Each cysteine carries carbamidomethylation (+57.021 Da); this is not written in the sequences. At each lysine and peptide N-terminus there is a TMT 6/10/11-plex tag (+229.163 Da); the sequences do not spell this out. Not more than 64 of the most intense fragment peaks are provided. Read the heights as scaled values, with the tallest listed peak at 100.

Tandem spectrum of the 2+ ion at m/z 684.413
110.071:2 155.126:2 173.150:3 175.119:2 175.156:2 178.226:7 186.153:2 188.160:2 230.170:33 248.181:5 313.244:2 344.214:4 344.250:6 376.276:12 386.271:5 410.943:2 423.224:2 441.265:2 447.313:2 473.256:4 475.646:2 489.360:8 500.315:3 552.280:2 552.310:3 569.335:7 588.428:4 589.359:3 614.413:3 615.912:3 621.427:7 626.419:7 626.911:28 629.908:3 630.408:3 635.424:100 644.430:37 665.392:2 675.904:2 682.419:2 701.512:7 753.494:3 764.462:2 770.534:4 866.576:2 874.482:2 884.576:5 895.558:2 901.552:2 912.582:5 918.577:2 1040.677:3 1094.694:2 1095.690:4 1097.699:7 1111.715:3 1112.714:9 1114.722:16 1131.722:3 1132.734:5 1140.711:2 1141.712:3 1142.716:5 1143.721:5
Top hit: RNS[+79.9663]LVLK
Chance of being right: 99%
Mods: phosphorylation on S3
Chemical formula: C52[13C]8H109N14[15N]2O17P
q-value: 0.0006
Protein: Myotubularin-related protein 10 (Mtmr10, Q7TPM9)
Protein positions: 601-607
Organism: Mus musculus
Neutral mass: 1366.811 Da
Annotated peaks:
230.170  intact tag
376.276  y1
386.271  b1
489.360  y2
500.315  b2
569.335  b3-H3PO4
588.428  y3
635.424  precursor-H3PO4(2+)
675.904  precursor-NH3(2+)
682.419  b4-H3PO4
701.512  y4
770.534  y5-H3PO4
884.576  y6-H3PO4

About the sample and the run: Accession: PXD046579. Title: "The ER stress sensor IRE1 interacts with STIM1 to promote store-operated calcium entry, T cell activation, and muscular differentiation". Organism(s): Mus musculus. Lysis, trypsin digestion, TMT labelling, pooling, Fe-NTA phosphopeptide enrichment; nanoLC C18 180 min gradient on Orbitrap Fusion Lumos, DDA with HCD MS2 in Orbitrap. Sample details: strain: mouse embryonic fibroblasts; material: cells; medium: 25 mM glucose medium; extract: Fe-NTA phosphopeptide enrichment; mixed genotypes: IRE1 knockout and IRE1 knockout with IRE1-HA re-expression. Protease for the digest: trypsin. How were the spectra acquired? On Orbitrap Fusion Lumos, using HCD.